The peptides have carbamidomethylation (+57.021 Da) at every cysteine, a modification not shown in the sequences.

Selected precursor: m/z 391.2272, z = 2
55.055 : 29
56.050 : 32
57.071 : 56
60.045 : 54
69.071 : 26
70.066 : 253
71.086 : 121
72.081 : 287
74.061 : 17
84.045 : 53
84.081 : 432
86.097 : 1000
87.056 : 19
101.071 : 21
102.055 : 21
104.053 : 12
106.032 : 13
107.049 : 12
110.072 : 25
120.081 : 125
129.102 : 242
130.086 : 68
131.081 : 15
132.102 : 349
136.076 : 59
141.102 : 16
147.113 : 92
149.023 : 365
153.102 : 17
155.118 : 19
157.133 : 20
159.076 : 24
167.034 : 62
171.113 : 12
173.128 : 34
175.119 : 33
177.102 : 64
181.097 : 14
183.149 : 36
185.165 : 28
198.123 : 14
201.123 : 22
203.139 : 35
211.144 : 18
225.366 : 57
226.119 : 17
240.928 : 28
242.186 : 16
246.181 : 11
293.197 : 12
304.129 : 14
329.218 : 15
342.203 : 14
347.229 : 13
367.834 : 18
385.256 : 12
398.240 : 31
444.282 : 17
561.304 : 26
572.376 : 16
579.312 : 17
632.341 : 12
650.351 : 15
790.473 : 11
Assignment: KSLYSAI (confidence 30%)
Observed mass: 780.440 Da
Annotation: y1 +I at 132.102, y2 +A at 203.139, b3 +KSL at 329.218, b5 +YS at 579.312, b6 +A at 650.351, b2-H2O at 198.123, b5-H2O at 561.304, b6-H2O at 632.341, imm S at 60.045, imm K-NH3 at 84.081, imm L/I at 86.097, imm Y at 136.076

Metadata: Source organism: Homo sapiens. Recorded for this sample: material: Achilles tendon biopsy; clinical group: acute Achilles tendon rupture; method: C18 nanoLC, Q Exactive HF, data-dependent HCD. Cleaved with trypsin. Fragmentation type: HCD.